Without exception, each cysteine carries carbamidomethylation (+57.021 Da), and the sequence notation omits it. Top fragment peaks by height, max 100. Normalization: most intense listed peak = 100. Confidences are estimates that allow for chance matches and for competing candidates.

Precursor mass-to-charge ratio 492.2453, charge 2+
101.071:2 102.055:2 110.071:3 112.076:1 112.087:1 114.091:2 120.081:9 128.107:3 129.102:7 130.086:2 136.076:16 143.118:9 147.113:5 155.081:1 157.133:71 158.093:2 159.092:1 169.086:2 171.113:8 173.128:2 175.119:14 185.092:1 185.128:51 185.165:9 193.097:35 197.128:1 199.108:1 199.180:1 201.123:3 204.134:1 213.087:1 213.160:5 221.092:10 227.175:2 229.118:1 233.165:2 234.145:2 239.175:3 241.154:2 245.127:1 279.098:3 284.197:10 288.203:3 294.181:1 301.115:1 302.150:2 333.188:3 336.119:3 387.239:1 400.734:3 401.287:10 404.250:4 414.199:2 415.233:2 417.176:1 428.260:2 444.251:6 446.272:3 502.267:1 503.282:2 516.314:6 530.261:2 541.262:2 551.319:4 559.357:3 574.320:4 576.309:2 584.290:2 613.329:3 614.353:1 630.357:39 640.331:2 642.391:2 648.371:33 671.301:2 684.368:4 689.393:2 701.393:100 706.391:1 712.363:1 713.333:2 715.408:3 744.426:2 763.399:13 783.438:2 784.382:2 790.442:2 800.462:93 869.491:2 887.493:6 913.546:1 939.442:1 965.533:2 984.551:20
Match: GYDPFGLSK (confident)
PTMs: none | Calculated monoisotopic mass: 982.4760 Da | Cleavages seen: 6 of 8 | Observed mass: 982.476 Da | Specificity: one end was not made by the enzyme | Order not fixed by the main ion series: G1-Y2, G6-L7
Fragment matches: 120.081 is F immonium | 129.102 is y1-H2O | 130.086 is y1-NH3 | 136.076 is Y immonium | 147.113 is y1 | 193.097 is a2 | 221.092 is b2 | 234.145 is y2 | 302.150 is internal PFG | 336.119 is b3 | 404.250 is y4 | 415.233 is internal PFGL | 417.176 is internal DPFG | 502.267 is internal PFGLS | 551.319 is y5 | 630.357 is y6-H2O | 648.371 is y6 | 763.399 is y7

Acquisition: Biological source: Nicotiana benthamiana. Sample conditions: material: leaf nuclear fractions and isolated Cajal bodies; extract: fluorescence-activated sorted nuclei and particles, crosslink reversed; method: label-free, Orbitrap Exploris 480, top20 HCD; pooled peak list. Cleaved with trypsin. The software merged each recognised isotope cluster into one peak at charge 1.